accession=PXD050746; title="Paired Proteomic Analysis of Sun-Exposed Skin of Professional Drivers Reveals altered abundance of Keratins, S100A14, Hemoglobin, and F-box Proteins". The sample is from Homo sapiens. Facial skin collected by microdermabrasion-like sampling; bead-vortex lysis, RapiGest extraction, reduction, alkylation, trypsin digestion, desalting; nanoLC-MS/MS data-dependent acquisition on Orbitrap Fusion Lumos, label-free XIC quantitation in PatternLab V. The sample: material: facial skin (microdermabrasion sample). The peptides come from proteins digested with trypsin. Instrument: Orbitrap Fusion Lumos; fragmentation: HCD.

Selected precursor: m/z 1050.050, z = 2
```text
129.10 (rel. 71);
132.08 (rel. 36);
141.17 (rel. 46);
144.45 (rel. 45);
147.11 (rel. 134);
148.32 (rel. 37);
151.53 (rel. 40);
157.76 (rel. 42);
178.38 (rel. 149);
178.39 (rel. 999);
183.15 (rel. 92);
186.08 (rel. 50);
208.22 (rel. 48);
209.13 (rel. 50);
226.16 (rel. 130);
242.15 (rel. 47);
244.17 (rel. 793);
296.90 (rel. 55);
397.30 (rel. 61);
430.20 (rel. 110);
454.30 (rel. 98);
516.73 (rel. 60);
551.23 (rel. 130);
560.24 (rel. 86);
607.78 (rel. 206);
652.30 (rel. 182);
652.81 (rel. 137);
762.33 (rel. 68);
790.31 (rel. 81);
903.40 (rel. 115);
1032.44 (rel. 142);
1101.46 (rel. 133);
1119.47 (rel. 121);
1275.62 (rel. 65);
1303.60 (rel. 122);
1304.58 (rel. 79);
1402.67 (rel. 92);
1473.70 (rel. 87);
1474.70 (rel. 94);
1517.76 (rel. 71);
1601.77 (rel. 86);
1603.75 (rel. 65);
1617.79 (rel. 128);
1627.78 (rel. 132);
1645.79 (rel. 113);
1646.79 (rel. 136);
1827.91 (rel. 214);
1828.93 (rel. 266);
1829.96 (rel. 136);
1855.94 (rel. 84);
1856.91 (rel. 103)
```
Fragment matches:
129.10	y1-18
147.11	y1
226.16	y2-18
242.15	internal AVA
244.17	y2
430.20	b4
454.30	y4
551.23	b10-18^2
560.24	b10^2
607.78	b11-18^2
652.30	b12^2
790.31	b7
903.40	b8
1032.44	b9
1101.46	b10-18
1119.47	b10
1303.60	b12
1402.67	b13
1473.70	b14
1474.70	b14+i
1617.79	a16
1627.78	b16-18
1645.79	b16
1646.79	b16+i
1827.91	a18
1828.93	a18+i
1855.94	b18
Ranking:
1. RGTDEC[Carbamidomethyl]AIESIAVAATPIPK [firm, 99%]
Modified residues: carbamidomethylation on C6 | Matched intensity: 61% | Cleavages seen: 11 of 19 | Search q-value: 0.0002 | Source protein: Dipeptidyl peptidase 1 (CTSC, P53634) | Taxon: Homo sapiens | Precursor neutral mass: 2098.085 Da